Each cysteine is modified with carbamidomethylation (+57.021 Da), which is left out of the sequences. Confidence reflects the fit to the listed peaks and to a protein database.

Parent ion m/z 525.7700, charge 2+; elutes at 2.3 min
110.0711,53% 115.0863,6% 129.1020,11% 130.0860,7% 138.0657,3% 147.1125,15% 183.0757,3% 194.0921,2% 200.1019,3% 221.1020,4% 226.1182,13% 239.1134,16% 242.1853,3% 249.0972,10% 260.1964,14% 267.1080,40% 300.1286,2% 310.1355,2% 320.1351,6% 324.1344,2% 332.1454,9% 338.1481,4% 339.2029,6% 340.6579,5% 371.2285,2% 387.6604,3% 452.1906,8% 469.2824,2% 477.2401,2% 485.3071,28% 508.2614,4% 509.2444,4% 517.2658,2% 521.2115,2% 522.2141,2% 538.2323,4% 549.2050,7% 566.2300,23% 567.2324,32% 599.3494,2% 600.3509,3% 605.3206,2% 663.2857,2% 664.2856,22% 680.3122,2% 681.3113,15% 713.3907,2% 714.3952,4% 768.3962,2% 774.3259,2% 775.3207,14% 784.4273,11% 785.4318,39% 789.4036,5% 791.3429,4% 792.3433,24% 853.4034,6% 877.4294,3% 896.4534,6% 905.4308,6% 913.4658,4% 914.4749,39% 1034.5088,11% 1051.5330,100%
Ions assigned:
147.1125: y1
260.1964: y2
485.3071: y4
599.3494: y5
713.3907: y6
784.4273: y7
913.4658: y8
267.1080: b2
338.1481: b3
452.1906: b4
566.2300: b5
663.2857: b6
332.1454: b6++
791.3429: b7
129.1020: y1-H2O
130.0860: y1-NH3
242.1853: y2-H2O
371.2285: y3-NH3
896.4534: y8-NH3
249.0972: b2-H2O
320.1351: b3-H2O
549.2050: b5-NH3
387.6604: b7-NH3++
239.1134: a2
538.2323: a5
226.1182: internal-PQ
300.1286: internal-ANN
339.2029: internal-PQL
110.0711: imm. H
Top hit: HEANNPQLK
Confidence: firm
Modifications: none | Calculated monoisotopic mass: 1049.5254 Da | Matched intensity: 45% | Bond coverage: 8 of 8 | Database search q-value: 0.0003 | Residues whose order the peaks leave open: none

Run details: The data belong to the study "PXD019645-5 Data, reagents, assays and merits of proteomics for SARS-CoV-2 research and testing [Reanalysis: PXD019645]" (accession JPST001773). Protease for the digest: trypsin. MS/MS acquired on Orbitrap Fusion Lumos.